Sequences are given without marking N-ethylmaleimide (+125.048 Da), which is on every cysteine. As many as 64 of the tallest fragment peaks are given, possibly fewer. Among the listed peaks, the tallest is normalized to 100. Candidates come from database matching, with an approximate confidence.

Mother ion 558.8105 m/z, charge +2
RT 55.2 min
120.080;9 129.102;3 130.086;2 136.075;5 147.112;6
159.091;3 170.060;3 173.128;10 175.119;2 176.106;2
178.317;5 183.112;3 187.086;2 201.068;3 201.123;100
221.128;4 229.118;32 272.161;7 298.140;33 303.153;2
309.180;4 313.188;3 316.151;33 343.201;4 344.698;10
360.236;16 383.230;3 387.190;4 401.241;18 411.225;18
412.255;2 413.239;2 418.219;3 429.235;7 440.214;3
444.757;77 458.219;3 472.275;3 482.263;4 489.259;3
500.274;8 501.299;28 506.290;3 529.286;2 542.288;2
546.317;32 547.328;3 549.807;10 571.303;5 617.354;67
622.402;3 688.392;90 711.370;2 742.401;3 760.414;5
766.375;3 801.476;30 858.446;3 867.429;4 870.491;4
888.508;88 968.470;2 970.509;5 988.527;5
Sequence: DISLAAWGRK, near certain, 99%
Elemental formula: C50H81N15O14 | Theoretical neutral mass: 1115.6087 Da | Error: -2.1 ppm | Share of listed intensity explained: 86% | Cleavages seen: 8 of 9 | Peptide ends: one end was not made by the enzyme | Stretches of unproven order: G8-R9
Fragment matches:
120.080;9[?] 129.102;3[y1-H2O] 130.086;2[y1-NH3] 136.075;5[?] 147.112;6[y1]
159.091;3[imm(W)] 170.060;3[?] 173.128;10[?] 175.119;2[?] 176.106;2[?]
178.317;5[?] 183.112;3[?] 187.086;2[?] 201.068;3[?] 201.123;100[a2]
221.128;4[?] 229.118;32[b2] 272.161;7[int SLA] 298.140;33[b3-H2O] 303.153;2[?]
309.180;4[y5 2+] 313.188;3[?] 316.151;33[b3] 343.201;4[int SLAA] 344.698;10[y6 2+]
360.236;16[y3] 383.230;3[?] 387.190;4[?] 401.241;18[y7 2+] 411.225;18[b4-H2O]
412.255;2[?] 413.239;2[?] 418.219;3[?] 429.235;7[b4] 440.214;3[?]
444.757;77[y8 2+] 458.219;3[?] 472.275;3[a5] 482.263;4[b5-H2O] 489.259;3[?]
500.274;8[b5] 501.299;28[y9 2+] 506.290;3[?] 529.286;2[y4-NH3] 542.288;2[?]
546.317;32[y4] 547.328;3[?] 549.807;10[parent-H2O 2+] 571.303;5[?] 617.354;67[y5]
622.402;3[?] 688.392;90[y6] 711.370;2[?] 742.401;3[?] 760.414;5[?]
766.375;3[?] 801.476;30[y7] 858.446;3[?] 867.429;4[?] 870.491;4[y8-H2O]
888.508;88[y8] 968.470;2[?] 970.509;5[b9] 988.527;5[?]

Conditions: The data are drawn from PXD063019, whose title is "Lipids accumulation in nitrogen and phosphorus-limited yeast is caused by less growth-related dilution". The study covers Yarrowia lipolytica and Rhodotorula toruloides. Recorded for this sample: strain: IFO0880; material: cells; method: label-free data-dependent acquisition, Orbitrap Fusion Lumos. Digested with trypsin. Peptide fragmentation: HCD.